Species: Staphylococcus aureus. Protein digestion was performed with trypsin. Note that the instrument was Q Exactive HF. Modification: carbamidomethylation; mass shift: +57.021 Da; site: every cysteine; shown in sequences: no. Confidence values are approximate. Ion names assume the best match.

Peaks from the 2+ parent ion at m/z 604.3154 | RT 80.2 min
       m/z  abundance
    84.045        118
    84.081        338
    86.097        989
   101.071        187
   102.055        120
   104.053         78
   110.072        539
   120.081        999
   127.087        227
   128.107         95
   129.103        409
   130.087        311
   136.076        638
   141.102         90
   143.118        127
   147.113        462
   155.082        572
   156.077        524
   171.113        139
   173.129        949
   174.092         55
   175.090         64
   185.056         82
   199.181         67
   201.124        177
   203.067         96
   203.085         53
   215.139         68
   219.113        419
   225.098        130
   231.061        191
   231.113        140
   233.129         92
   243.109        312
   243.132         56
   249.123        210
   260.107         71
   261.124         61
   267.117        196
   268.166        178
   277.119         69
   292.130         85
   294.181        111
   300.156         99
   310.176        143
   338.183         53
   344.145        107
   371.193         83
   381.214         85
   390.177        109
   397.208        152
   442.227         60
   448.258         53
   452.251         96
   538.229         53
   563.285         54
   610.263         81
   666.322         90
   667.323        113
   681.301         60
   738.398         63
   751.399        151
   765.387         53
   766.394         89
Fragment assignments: 147.11 -> y1 +K; 310.18 -> y2 +Y; 381.21 -> y3 +A; 452.25 -> y4 +A; 751.40 -> y7 +GLE; 231.06 -> b2 +DD; 344.15 -> b3 +L; 129.10 -> y1-18; 130.09 -> y1-17; 563.29 -> y5-18; 203.07 -> a2; 300.16 -> internal GLE; 371.19 -> internal GLEA; 84.05 -> imm(E-18); 84.08 -> imm(K-17); 86.10 -> imm(L/I); 102.06 -> imm(E); 136.08 -> imm(Y)
Interpretation: DDLIGLEAAYK (very high, 99%)
Calculated monoisotopic mass: 1206.6132 Da | Mass error: +2.5 ppm | Share of listed intensity explained: 35% | Bonds covered: 7 of 10 | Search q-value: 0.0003 | From protein: UDP-N-acetylmuramoyl-L-alanyl-D-glutamate--L-lysine ligase (murE, P65479) | Neutral mass: 1206.616 Da | Order not shown by the fragments: G5-E7